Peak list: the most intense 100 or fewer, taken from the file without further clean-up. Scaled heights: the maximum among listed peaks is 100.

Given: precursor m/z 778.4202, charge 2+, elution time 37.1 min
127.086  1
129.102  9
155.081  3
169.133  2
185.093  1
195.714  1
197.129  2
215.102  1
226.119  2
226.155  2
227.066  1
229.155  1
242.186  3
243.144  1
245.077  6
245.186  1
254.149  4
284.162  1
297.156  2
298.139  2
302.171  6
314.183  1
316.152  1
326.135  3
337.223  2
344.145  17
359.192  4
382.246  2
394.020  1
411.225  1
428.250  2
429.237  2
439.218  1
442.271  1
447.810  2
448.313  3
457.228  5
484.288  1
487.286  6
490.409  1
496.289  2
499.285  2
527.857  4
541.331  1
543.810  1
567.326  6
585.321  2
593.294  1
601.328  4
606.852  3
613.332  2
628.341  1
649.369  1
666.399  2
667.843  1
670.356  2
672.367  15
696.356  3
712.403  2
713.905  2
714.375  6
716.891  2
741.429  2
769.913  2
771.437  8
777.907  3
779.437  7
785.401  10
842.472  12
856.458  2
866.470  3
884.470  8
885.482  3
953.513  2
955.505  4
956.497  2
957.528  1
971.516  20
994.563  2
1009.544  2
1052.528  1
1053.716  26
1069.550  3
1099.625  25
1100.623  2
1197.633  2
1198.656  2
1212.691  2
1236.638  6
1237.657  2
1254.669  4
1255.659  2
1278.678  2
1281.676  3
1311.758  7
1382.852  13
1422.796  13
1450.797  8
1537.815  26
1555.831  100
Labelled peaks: 302.17 is y3, 359.19 is y4, 487.29 is y5, 601.33 is y6, 672.37 is y7, 771.44 is y8, 842.47 is y9, 971.52 is y10, 1099.63 is y11, 1212.69 is y12, 606.85 is y12++, 1311.76 is y13, 713.91 is y14++, 245.08 is b2, 344.15 is b3, 457.23 is b4, 585.32 is b5, 714.38 is b6, 785.40 is b7, 884.47 is b8, 955.51 is b9, 1069.55 is b10, 1197.63 is b11, 1254.67 is b12, 1450.80 is b14, 284.16 is y3-H2O, 953.51 is y10-H2O, 227.07 is b2-H2O, 326.14 is b3-H2O, 439.22 is b4-H2O, 696.36 is b6-H2O, 866.47 is b8-H2O, 1052.53 is b10-NH3, 1237.66 is b12-NH3, 667.84 is b13-NH3++, 716.89 is b14-H2O++, 316.15 is a3, 429.24 is a4, 1422.80 is a14, 769.91 is p-NH3++, 1555.83 is p, 127.09 is internal-GP-CO, 155.08 is internal-GP, 169.13 is internal-PV-CO, 197.13 is internal-PV, 215.10 is internal-DV, 242.19 is internal-LK, 243.14 is internal-NK, 254.15 is internal-GPV, 314.18 is internal-ANK, 382.25 is internal-KGPV, 428.25 is internal-KEAV, 1100.62 is y11 iso1
Leading candidate: EDVLKEAVANKGPVS [near certain, 99%]
Molecular formula: C67H114N18O24 | Protein match: Cathepsin S (CTSS, P25774) | Measured neutral mass: 1554.826 Da | Stretches of unproven order: P13-V14

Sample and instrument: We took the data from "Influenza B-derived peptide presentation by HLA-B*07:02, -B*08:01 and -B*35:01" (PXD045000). The sample originates from Homo sapiens. Experimental condition: strain: C1R.B*07:02; material: B-lymphoblastoid cells; genotype: transfected with HLA-B*07:02; treatment: uninfected; extract: HLA class I peptides immunopurified with W6/32 antibody; fraction: pool 4. The analysis was done without digesting the sample with a protease. Instrument used: Q Exactive.